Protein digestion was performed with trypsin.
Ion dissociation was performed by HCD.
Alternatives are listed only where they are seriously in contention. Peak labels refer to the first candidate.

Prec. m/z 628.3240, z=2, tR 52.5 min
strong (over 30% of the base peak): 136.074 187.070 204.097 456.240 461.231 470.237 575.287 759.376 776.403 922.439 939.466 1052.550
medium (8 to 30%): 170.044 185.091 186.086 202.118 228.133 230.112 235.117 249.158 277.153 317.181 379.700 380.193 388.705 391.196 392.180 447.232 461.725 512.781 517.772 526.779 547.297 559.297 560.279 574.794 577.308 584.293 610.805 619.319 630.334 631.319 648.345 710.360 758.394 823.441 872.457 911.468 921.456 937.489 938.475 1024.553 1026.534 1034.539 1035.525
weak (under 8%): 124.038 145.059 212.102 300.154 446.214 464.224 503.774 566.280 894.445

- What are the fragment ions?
  136.074 -> immonium Y; 186.086 -> y2-H2O; 187.070 -> y2-NH3; 202.118 -> a2; 204.097 -> y2; 212.102 -> b2-H2O; 228.133 -> int LN; 230.112 -> b2; 235.117 -> int PH; 249.158 -> int YL-CO; 277.153 -> int YL; 300.154 -> y3-NH3; 317.181 -> y3; 379.700 -> b7-H2O++; 380.193 -> b7-NH3++; 388.705 -> b7++; 391.196 -> int YLN; 446.214 -> b4-H2O; 461.231 -> b8-H2O++; 461.725 -> b8-NH3++; 464.224 -> b4; 470.237 -> b8++; 517.772 -> b9-H2O++; 526.779 -> b9++; 547.297 -> int PHLAQ; 559.297 -> b5-H2O; 560.279 -> b5-NH3; 574.794 -> b10-H2O++; 575.287 -> b10-NH3++; 577.308 -> b5; 619.319 -> p-H2O++; 630.334 -> b6-H2O; 631.319 -> b6-NH3; 648.345 -> b6; 710.360 -> int PHLAQY; 758.394 -> b7-H2O; 759.376 -> b7-NH3; 776.403 -> b7; 911.468 -> a8; 921.456 -> b8-H2O; 922.439 -> b8-NH3; 939.466 -> b8; 1024.553 -> a9; 1026.534 -> y9; 1034.539 -> b9-H2O; 1035.525 -> b9-NH3; 1052.550 -> b9

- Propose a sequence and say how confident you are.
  {"QTPHLAQYLNA": "secure, 99%"}

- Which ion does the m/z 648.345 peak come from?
  m/z 648.345 corresponds to b6, i.e. the first 6 residues (QTPHLA), charge 1+.

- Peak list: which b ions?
  b2, b4, b5, b6, b7, b8 and b9.

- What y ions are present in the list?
  y2, y3 and y9.

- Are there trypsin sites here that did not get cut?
  No site was missed.